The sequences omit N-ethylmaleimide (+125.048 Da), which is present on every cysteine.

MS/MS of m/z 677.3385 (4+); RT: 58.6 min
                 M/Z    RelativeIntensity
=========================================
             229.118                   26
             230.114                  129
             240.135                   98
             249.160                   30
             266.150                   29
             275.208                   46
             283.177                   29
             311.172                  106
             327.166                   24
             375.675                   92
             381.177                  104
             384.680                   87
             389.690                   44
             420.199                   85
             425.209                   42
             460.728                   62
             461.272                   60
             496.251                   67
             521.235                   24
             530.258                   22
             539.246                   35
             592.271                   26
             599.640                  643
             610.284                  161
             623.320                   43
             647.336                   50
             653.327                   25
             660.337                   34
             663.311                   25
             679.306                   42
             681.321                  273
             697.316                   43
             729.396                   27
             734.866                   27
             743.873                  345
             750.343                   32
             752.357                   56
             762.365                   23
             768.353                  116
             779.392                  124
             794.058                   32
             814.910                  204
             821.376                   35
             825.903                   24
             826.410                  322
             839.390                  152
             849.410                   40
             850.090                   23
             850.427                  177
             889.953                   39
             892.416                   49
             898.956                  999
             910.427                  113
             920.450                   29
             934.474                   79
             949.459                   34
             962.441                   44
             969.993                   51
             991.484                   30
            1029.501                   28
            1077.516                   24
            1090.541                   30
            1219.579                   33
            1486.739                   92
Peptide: SAAPPADSAAAPAAAPAVEKAEDADGEKK (0.98)
Mods: none | Calculated monoisotopic mass: 2705.3144 Da | Bond coverage: 19 of 28 | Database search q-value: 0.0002 | Protein: Failed axon connections (fax, Q95RI5) | Location: 28-56
Assigned peaks: 898.956 -> y18++ | 599.640 -> y18+++ | 743.873 -> y14++ | 826.410 -> y26+++ | 814.910 -> y16++ | 850.427 -> y17++ | 610.284 -> b7 | 839.390 -> b10 | 230.114 -> b3 | 779.392 -> y15++ | 768.353 -> b9 | 910.427 -> b11 | 311.172 -> internal AAAP | 381.177 -> internal PPAD | 240.135 -> internal AAP | 1486.739 -> y14 | 934.474 -> y19++ | 496.251 -> y14+++ | 461.272 -> y4 | 969.993 -> y20++ | 647.336 -> y6 | 892.416 -> b11-H2O | 275.208 -> y2 | 962.441 -> y9 | 697.316 -> b8 | 623.320 -> y19+++ | 679.306 -> b8-H2O | 889.953 -> y18-H2O++ | 539.246 -> internal PPADSA | 821.376 -> b10-H2O | 1219.579 -> y11 | 750.343 -> b9-H2O | 794.058 -> y25+++ | 1090.541 -> y10 | 266.150 -> internal APP | 734.866 -> y14-H2O++ | 229.118 -> internal VE | 592.271 -> b7-H2O | 327.166 -> b4 | 762.365 -> y7 | 850.090 -> y27+++

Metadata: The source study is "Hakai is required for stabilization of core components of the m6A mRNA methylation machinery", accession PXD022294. This sample is of Drosophila melanogaster origin. Experimental condition: strain: S2R+; material: cells; silac mix: Hakai knockdown (heavy) vs lacZ control knockdown (light), forward. Protease: trypsin. Instrument = Q Exactive Plus; fragmentation = HCD.